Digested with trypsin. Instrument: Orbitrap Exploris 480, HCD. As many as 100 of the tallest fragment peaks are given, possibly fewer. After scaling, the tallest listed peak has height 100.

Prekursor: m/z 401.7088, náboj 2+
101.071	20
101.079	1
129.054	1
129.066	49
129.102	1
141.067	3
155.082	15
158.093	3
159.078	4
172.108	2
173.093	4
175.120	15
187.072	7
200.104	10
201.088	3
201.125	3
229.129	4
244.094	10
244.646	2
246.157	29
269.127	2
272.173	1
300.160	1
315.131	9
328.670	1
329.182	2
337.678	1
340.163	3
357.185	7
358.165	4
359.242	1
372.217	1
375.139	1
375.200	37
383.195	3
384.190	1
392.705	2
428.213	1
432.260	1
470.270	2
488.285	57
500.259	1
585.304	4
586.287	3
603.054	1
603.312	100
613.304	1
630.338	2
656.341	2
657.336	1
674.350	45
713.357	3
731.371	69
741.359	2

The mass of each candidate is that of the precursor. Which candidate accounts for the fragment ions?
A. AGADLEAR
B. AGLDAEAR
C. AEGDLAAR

A; AGADLEAR. Matched b and y ion counts: 13 for A, 8 for B and 4 for C.

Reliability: confident
Ions assigned: y1+ +R (175.120), y2+ +A (246.157), y3+ +E (375.200), y4+ +L (488.285), y4++ (244.646), y5+ +D (603.312), y6+ +A (674.350), y6++ (337.678), y7+ +G (731.371), b2+ +AG (129.066), b3+ +A (200.104), b4+ +D (315.131), b5+ +L (428.213), y1-NH3+ (158.093), y2-NH3+ (229.129), y4-H2O+ (470.270), y5-H2O+ (585.304), y5-NH3+ (586.287), y6-H2O+ (656.341), y6-H2O++ (328.670), y7-H2O+ (713.357), a2+ (101.071), a3+ (172.108), parent-H2O++ (392.705), int AD-CO (159.078), int EA-CO (173.093), int AD (187.072), int EA (201.088), int GAD (244.094), int DLE (358.165)